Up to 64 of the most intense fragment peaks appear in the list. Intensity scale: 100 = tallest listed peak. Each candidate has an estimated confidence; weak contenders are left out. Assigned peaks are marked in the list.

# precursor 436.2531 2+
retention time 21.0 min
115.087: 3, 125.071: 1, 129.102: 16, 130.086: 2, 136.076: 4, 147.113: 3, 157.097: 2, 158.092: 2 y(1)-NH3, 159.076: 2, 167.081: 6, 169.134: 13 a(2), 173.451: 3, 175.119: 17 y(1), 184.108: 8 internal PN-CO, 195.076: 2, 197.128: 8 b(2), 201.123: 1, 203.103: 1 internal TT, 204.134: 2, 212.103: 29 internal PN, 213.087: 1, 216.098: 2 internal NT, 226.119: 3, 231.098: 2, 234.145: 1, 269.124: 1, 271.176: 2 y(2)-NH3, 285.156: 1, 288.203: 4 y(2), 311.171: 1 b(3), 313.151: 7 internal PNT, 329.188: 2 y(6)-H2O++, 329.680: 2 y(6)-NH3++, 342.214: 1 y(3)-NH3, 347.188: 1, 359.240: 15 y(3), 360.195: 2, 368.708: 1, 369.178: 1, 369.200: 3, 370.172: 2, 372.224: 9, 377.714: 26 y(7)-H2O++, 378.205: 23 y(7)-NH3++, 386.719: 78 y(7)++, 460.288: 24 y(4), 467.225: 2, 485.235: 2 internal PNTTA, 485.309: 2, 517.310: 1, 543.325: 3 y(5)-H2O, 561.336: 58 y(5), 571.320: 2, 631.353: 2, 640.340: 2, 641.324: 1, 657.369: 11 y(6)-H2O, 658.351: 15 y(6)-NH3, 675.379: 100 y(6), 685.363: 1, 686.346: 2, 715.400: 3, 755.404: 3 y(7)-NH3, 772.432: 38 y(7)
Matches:
- VPNTTAIR (confidence 0.99)
Chemical formula: C37H66N12O12
Mass error: -0.8 ppm
Share of listed intensity explained: 84%
Bonds covered: 7 of 7
Measured neutral mass: 870.492 Da

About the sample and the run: Species in the dataset: Sulfurospirillum multivorans and Sulfurospirillum cavolei NBRC 109482. Sample details: material: cells; extract: crude extract, short SDS gel cleanup. The proteins were cleaved with trypsin. Mass spectrometer Orbitrap Fusion, fragmentation HCD.